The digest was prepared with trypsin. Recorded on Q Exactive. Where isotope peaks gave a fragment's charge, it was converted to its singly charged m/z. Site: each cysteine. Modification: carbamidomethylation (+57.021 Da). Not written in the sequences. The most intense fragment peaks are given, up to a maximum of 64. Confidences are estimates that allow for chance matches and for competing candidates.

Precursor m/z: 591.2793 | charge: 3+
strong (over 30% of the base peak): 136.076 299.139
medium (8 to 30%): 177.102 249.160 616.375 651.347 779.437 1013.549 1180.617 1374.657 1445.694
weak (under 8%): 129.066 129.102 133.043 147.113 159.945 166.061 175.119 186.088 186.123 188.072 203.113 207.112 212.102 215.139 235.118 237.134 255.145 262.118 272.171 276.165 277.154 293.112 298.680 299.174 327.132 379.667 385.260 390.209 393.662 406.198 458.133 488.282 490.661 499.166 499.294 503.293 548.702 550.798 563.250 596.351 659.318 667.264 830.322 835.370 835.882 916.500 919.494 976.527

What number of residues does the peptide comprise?
15 residues long.

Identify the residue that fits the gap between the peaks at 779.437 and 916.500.
The distance between the peaks is 137.063, which fits the residue mass of histidine (H), 137.059.

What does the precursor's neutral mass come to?
A neutral mass of 1770.816 Da follows from (m/z − 1.00728) × 3.

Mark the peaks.
175.119 y1 +R, 276.165 y2 +T, 390.209 y3 +N, 503.293 y4 +L, 616.375 y5 +I, 779.437 y6 +Y, 916.500 y7 +H, 1013.549 y8 +P, 550.798 y9^2 +S, 659.318 y11^2 +GC, 1374.657 y12 +G, 1445.694 y13 +A, 327.132 b2 +YY, 299.139 a2, 129.066 int(AG), 186.088 int(AGG), 235.118 int(PH), 249.160 int(YI-CO), 277.154 int(YI), 133.043 immonium C(cam), 136.076 immonium Y

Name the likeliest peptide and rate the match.
YYAGGCSPHYILNTR (prob. 0.99)

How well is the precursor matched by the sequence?
Theoretical m/z = 591.2789, thus error = +0.7 ppm.

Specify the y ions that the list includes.
y1, y2, y3, y4, y5, y6, y7, y8, y9, y11, y12 and y13.

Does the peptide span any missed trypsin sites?
No.

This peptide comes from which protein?
Complement component C8 beta chain (C8B, P07358), residues 195 to 209.